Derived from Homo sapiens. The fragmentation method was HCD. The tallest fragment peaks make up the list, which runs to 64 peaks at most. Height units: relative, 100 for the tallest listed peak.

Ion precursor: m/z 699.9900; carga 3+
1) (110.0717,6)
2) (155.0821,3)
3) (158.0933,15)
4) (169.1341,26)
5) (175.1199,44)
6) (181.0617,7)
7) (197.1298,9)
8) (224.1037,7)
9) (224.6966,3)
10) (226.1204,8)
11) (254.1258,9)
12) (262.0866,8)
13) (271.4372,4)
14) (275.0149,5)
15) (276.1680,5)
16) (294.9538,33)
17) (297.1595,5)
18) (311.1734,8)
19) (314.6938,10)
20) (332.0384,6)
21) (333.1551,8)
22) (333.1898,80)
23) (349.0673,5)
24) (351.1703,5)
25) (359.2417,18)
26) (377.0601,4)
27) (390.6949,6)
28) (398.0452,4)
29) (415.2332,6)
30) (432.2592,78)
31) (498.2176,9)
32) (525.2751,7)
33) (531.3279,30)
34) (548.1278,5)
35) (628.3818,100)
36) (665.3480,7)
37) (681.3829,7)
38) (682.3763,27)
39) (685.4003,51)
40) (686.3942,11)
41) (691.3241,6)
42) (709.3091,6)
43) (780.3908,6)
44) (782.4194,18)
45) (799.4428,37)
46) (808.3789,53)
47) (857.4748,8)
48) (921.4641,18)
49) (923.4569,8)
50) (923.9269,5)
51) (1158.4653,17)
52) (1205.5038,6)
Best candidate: M(+15.99)VHPNVIC(+57.02)DGC(+57.02)NGPVVGTR (prob. 0.90)
PTMs: oxidation on M1, carbamidomethylation on C8 and carbamidomethylation on C11
Formula: C85H140N28O28S3
Precursor mass error: -3.4 ppm
Protein's organism: Homo sapiens
Precursor neutral mass: 2096.948 Da
Identified fragments: 628.3818 [y(6)] | 333.1898 [y(3)] | 432.2592 [y(4)] | 685.4003 [y(7)] | 175.1199 [y(1)] | 799.4428 [y(8)] | 531.3279 [y(5)] | 169.1341 [PV-CO internal] | 782.4194 [y(8)-NH3] | 158.0933 [y(1)-NH3] | 314.6938 [y(6)++] | 197.1298 [PV internal] | 311.1734 [PNV internal] | 110.0717 [imm. H] | 415.2332 [y(4)-NH3] | 276.1680 [y(2)] | 155.0821 [GP internal]